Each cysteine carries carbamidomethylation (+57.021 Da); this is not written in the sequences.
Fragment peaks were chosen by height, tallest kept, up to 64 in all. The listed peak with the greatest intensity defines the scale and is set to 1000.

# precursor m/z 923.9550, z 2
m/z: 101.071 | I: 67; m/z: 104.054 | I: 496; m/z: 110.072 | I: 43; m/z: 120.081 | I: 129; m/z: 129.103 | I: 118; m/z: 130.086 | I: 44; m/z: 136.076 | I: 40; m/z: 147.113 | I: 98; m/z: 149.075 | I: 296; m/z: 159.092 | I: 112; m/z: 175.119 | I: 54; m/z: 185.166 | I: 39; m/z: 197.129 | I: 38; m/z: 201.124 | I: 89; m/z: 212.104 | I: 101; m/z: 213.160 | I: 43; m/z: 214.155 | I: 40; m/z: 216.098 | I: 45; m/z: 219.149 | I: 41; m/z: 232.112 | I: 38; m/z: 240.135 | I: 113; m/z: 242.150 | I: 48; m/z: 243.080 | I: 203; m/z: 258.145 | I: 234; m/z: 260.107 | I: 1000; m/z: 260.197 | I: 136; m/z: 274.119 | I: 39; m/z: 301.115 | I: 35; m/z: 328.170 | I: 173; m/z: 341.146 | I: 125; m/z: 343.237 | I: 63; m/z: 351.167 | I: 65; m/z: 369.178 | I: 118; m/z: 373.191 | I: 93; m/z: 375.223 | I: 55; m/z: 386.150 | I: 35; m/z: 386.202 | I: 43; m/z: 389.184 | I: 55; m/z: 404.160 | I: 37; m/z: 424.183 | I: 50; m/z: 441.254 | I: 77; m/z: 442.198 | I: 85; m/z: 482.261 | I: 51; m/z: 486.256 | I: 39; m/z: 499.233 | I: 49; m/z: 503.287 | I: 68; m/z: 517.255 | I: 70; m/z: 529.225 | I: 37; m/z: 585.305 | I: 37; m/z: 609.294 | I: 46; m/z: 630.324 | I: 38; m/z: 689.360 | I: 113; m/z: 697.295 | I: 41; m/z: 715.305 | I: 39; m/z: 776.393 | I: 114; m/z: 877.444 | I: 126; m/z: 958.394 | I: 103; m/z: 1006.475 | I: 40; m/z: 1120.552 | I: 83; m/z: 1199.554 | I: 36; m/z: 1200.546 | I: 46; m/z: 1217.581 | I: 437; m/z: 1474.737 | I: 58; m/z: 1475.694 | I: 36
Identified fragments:
- 147.113: y1+
- 260.197: y2+
- 375.223: y3+
- 503.287: y4+
- 689.360: y5+
- 776.393: y6+
- 877.444: y7+
- 1006.475: y8+
- 1217.581: y10+
- 609.294: y10++
- 1474.737: y13+
- 260.107: b2+
- 373.191: b3+
- 630.324: b6+
- 129.103: y1-H2O+
- 130.086: y1-NH3+
- 486.256: y4-NH3+
- 1200.546: y10-NH3+
- 243.080: b2-NH3+
- 499.233: b5-H2O+
- 232.112: a2+
- 201.124: internal IS
- 212.104: internal PN
- 214.155: internal QI-CO
- 240.135: internal ISG-H2O
- 242.150: internal QI
- 258.145: internal ISG
- 274.119: internal SW
- 341.146: internal PNE
- 386.202: internal QISG
- 529.225: internal PNETS
- 715.305: internal PNETSW
- 101.071: Q immonium
- 104.054: M immonium
- 159.092: W immonium
Candidates, best first: {"MQISGLPNETSWQDLK": "very high, 99%"}
Modifications: none | Monoisotopic mass: 1845.8931 Da | Explained intensity: 69% | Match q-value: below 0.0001 | Species: Neurospora crassa | Neutral mass: 1845.895 Da | Order taken from the database: M1-Q2, S4-L6, P7-N8

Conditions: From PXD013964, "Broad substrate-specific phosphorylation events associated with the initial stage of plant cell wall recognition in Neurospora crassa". Source organism: Neurospora crassa. Experimental condition: strain: FGSC 2489; genotype: wild type; medium: Vogel's salts, pre-grown on 2% sucrose; treatment: cellobiose; dose: 0.5%; time: 2 minute. The sample was digested using trypsin. Run on Q Exactive.